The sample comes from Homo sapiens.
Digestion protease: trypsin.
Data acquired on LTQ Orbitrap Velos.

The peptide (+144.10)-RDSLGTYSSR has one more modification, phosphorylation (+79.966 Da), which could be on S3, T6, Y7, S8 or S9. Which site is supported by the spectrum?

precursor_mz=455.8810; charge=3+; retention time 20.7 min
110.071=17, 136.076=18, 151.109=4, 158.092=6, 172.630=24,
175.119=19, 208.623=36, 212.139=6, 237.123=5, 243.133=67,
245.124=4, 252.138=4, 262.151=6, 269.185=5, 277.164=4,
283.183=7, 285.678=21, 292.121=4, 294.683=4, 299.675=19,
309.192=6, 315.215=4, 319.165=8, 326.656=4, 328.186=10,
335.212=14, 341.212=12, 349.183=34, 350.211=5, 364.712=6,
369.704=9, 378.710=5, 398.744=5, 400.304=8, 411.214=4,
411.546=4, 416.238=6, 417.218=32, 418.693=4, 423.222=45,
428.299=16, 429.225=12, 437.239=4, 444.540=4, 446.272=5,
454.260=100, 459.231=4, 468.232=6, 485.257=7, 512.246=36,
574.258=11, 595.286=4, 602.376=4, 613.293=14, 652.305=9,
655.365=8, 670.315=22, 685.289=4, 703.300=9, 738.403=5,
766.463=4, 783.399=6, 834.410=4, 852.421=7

With the modification at S3, the peptide reads (+144.10)-RDS(+79.97)LGTYSSR. S3 accounts for y5 at 613.293, y6 at 670.315 and y7 at 783.399, which T6 cannot do. Judged by y4 at 512.246, y5 at 613.293 and y6 at 670.315, the fit is to S3 and not to Y7. Checked against y3 at 349.183, y4 at 512.246 and y6 at 670.315: S3 fits, no fit for S8.

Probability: 99%
Annotated peaks: 175.119 y1; 262.151 y2; 349.183 y3; 512.246 y4; 613.293 y5; 670.315 y6; 783.399 y7; 151.109 b1^2; 416.238 b2; 208.623 b2^2; 292.121 b3^2; 158.092 y1-NH3; 245.124 y2-NH3; 595.286 y5-H2O; 652.305 y6-H2O; 326.656 y6-H2O^2; 852.421 y8-H3PO4; 485.257 b3-H3PO4; 243.133 b3-H3PO4^2; 299.675 b4-H3PO4^2; 655.365 b5-H3PO4; 328.186 b5-H3PO4^2; 378.710 b6-H3PO4^2; 418.693 b6-H2O^2; 423.222 prec-H3PO4^3; 136.076 imm Y